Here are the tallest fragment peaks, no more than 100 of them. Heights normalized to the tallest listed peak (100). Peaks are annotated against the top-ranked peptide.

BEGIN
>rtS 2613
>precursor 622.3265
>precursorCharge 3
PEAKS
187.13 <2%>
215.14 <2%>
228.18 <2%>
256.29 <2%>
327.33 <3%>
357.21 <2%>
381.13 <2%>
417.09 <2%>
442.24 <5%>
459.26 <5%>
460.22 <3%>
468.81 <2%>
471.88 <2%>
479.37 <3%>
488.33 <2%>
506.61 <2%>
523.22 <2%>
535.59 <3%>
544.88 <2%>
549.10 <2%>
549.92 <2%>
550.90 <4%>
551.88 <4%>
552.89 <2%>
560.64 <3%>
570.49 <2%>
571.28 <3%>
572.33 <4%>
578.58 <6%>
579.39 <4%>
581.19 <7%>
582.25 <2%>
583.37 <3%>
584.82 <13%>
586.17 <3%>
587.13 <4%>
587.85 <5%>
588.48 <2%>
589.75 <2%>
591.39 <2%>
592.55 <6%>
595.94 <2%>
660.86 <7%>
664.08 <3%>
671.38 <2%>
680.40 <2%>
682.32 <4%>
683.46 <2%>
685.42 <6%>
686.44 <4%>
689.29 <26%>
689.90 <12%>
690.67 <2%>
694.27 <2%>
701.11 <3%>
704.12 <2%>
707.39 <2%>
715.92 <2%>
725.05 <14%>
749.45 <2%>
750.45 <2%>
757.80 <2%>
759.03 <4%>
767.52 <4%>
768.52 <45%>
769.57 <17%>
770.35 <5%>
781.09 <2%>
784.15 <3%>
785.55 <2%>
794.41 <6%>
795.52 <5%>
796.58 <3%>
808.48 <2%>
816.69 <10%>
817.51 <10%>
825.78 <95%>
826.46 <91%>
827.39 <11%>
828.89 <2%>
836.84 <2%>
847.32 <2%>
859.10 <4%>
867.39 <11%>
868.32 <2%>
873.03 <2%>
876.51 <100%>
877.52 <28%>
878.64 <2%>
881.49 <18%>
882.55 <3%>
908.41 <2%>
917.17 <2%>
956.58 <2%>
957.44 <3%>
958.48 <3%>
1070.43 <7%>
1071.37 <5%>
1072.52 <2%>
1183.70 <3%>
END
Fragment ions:
215.14 b2
327.33 y3
442.24 y4
479.37 y8++
488.33 b5
584.82 y16+++
592.55 y10++
660.86 y11++
682.32 b7
683.46 b7 isotope
689.29 y12++ or y6-H2O
725.05 y13++
768.52 y14++
794.41 y7
825.78 y15++
867.39 y16-H2O++
876.51 y16++
957.44 y8
1070.43 y9
1071.37 y9 isotope
1183.70 y10
Sequence: ITDSAGHILYSK(+8.01)EDATK(+8.01)
Posterior probability: 99%
PTMs: a heavy SILAC label on K12 and a heavy SILAC label on K17
Cleavages seen: 12 of 16
Protein match: Transmembrane emp24 domain-containing protein 10 (TMED10, P49755)
Protein's organism: Homo sapiens
Measured neutral mass: 1863.958 Da

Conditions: Source organism: Homo sapiens. Experimental condition: strain: RPE-1; material: cell lysate; extract: GFP nanotrap immunoprecipitation; silac channels: GFP (light), GFP-SNX3 (medium), GFP-SNX12 (heavy). Proteins were subjected to digestion with trypsin. Run on LTQ Orbitrap Velos, fragmented with CID. Low-resolution MS/MS; allow 0.5 m/z on fragment masses.